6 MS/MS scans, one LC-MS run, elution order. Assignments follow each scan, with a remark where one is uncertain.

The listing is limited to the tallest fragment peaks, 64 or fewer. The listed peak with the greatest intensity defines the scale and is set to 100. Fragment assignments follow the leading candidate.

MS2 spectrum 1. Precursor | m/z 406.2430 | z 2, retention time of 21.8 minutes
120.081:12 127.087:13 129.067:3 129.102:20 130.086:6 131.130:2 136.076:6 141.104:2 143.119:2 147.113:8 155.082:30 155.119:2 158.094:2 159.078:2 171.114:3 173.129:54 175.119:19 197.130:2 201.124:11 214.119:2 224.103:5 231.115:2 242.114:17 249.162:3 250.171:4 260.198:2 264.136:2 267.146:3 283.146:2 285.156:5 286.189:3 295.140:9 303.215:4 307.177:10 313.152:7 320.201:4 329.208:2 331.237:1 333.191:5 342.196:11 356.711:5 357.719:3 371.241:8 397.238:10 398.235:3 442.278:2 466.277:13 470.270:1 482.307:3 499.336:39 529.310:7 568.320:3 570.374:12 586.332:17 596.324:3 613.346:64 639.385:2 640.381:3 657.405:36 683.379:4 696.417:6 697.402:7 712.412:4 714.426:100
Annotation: -
Possible peptides: no confident match

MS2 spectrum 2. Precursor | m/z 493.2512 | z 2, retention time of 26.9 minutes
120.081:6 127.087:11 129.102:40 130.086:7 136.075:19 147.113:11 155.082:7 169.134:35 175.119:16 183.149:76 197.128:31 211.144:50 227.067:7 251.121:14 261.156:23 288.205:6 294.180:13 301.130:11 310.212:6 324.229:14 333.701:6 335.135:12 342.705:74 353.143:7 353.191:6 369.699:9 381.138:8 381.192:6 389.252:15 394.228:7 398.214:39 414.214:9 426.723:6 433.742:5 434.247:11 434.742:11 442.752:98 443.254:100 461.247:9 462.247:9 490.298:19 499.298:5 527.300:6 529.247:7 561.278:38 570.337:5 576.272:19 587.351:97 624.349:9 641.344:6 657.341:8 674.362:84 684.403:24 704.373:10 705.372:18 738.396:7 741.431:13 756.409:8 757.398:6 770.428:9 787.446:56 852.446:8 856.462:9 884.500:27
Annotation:
y1-H2O	129.102
b4	561.278
imm(Y)	136.075
y2	294.180
b2	301.130
y1	147.113
b3	414.214
y1-NH3	130.086
imm(F)	120.081
Possible peptides:
1. HYLFMFK	fair, 65%
Likely co-fragmented peptide: VPLLYHNK [z=2] - b2 197.128, y2 261.156, b3 310.212, y3 398.214, y5 674.362, y6 787.446, y7 884.500

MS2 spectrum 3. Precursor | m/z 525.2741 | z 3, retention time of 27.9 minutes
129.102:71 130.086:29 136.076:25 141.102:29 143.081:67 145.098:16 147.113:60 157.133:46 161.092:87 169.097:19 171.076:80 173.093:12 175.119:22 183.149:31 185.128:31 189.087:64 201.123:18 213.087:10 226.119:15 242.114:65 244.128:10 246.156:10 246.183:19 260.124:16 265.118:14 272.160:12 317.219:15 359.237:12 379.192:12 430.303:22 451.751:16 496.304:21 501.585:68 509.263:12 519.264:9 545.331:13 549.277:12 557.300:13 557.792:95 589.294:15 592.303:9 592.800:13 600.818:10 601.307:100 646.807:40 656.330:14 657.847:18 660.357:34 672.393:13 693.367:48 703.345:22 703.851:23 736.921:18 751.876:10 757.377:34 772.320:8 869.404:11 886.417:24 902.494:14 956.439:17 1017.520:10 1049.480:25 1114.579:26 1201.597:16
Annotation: -
Possible peptides: no peptide assigned
Several fragments fit a peptide of similar m/z: APIDKYETC[+57.0215]HLAR [z=3] - b2 169.097, y1 175.119, y2 246.156, y3 359.237, y5 656.330, y6 757.377, y7 886.417, y8 1049.480

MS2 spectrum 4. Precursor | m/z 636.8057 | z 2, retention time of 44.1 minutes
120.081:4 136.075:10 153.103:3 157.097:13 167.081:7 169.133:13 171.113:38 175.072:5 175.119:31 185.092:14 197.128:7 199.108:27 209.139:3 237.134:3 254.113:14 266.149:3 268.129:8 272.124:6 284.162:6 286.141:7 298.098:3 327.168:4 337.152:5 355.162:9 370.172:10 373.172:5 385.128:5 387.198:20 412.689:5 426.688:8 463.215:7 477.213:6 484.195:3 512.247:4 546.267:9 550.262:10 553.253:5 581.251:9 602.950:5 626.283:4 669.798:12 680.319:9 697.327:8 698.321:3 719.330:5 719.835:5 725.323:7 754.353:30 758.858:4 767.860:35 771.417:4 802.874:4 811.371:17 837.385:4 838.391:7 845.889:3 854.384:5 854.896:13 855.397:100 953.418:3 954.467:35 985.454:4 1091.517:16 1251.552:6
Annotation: -
Possible peptides: not identified
Several fragments fit a peptide of similar m/z: TPSSPVSC[+57.0215]HVTGFYPDR [z=3] - y1 175.119, b2 199.108, b3 286.141, b4 373.172, y3 387.198, y4 550.262, y5 697.327, y6 754.353, y7 855.397, b9 953.418, y8 954.467, y10 1251.552

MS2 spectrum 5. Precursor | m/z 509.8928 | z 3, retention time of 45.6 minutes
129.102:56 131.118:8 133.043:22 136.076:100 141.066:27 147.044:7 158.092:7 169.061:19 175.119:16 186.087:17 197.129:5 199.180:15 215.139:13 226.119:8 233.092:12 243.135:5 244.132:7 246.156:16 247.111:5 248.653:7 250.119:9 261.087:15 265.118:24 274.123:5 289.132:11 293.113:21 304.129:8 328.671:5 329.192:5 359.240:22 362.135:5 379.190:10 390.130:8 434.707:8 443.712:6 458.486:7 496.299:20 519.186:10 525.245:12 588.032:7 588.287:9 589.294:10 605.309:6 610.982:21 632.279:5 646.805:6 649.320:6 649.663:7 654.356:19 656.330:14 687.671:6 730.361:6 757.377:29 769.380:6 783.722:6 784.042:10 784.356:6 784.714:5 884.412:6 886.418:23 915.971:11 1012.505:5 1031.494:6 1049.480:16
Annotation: -
Possible peptides: unidentified

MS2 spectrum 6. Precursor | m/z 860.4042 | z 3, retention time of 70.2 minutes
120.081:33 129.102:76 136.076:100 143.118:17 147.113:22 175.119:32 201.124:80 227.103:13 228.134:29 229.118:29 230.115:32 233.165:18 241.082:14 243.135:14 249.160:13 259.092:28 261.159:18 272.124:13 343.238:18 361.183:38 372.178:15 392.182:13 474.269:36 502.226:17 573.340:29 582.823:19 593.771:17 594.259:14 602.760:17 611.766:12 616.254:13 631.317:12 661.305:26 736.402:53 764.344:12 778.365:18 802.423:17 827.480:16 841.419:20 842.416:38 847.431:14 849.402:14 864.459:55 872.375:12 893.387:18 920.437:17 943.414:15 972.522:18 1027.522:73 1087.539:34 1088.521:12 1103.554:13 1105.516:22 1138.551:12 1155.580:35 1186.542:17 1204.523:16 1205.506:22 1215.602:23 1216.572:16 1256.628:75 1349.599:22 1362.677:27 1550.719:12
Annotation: -
Possible peptides: none found

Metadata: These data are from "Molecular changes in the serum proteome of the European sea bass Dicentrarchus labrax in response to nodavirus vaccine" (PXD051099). The sample is from Dicentrarchus labrax. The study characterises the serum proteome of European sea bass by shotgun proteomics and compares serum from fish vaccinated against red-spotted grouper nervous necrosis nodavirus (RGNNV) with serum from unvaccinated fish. Conditions of this sample: material: blood serum. Proteins were cut into peptides with trypsin. Spectra from Orbitrap Exploris 480.